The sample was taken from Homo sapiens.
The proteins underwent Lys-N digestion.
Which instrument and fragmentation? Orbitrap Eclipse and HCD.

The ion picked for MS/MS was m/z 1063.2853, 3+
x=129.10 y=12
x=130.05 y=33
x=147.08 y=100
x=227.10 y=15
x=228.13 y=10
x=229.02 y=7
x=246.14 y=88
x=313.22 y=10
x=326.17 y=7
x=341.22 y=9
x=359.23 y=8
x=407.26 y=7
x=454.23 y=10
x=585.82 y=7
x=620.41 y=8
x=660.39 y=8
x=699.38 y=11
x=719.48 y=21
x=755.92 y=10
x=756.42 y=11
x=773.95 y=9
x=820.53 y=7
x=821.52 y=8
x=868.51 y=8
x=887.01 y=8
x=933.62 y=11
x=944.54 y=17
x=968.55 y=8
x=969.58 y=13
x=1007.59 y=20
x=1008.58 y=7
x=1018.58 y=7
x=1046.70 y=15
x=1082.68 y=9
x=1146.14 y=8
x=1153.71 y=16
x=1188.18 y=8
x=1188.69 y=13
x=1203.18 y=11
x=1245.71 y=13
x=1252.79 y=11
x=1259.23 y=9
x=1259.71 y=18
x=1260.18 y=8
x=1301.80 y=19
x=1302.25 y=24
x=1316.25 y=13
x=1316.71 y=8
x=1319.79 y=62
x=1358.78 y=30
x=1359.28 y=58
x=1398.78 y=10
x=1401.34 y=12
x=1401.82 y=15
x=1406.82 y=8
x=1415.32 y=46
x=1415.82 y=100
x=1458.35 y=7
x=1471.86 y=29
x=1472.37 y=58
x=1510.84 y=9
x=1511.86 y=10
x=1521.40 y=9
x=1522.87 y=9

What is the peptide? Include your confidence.
KLAPPLVTLLSGEPEVQYVALRNINLIVQ (prob. 0.99)

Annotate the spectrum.
mz,ion
130.05,y1-17
147.08,y1
227.10,int. EP
228.13,y2-18
246.14,y2
313.22,b3
326.17,int. PEV
341.22,y3-18
359.23,y3
407.26,int. PPLV
454.23,int. PEVQ
620.41,b6
660.39,b13^2
719.48,b7
820.53,b8
887.01,b17^2
933.62,b9
968.55,b18^2
969.58,y8
1046.70,b10
1082.68,y9
1153.71,y10
1188.18,b22^2
1188.69,b22^2 isotope
1252.79,y11
1301.80,b13-18
1319.79,b13
1358.78,b25^2
1359.28,b25^2 isotope
1406.82,b26-17^2
1415.32,b26^2
1415.82,y12
1471.86,b27^2
1472.37,b27^2 isotope
1521.40,b28^2

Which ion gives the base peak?
That peak, m/z 147.08, is y1: the last residue (Q), charge 1+.

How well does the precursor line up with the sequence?
A theoretical m/z of 1063.2866 puts the error at -1.2 ppm.

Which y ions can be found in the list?
y1, y2, y3, y8, y9, y10, y11 and y12.